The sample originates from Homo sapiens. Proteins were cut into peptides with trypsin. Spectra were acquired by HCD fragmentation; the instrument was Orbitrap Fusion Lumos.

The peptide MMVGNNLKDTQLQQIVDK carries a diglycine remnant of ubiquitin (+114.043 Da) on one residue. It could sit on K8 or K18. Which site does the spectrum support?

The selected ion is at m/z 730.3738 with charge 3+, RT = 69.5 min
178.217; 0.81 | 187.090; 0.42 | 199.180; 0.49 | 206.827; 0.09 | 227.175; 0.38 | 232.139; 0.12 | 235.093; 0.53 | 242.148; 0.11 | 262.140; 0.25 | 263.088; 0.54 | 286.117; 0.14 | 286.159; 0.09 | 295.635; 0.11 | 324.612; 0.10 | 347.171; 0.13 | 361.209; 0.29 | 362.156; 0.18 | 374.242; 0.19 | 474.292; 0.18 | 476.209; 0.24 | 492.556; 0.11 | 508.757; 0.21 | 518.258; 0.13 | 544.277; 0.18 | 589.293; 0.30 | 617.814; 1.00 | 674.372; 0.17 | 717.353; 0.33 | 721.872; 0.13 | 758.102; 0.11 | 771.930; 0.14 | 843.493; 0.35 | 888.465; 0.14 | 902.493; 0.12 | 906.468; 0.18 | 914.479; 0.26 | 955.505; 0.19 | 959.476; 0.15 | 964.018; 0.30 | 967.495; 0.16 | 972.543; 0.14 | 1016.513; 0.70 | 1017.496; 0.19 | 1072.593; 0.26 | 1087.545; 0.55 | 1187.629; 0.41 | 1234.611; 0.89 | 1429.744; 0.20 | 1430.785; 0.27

The site is K8: MMVGNNLK(+114.04)DTQLQQIVDK. The assignment to K8 agrees with y3 at 361.209, y7 at 843.493 and y10 at 1187.629, while the assignment to K18 does not.

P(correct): 99%
Peaks accounted for: [(262.140, "y2"), (361.209, "y3"), (474.292, "y4"), (843.493, "y7"), (1072.593, "y9"), (1187.629, "y10"), (1429.744, "y11"), (771.930, "y12^2"), (914.479, "y15^2"), (964.018, "y16^2"), (263.088, "b2"), (362.156, "b3"), (955.505, "y16-17^2"), (235.093, "a2"), (286.117, "int(GNN)")]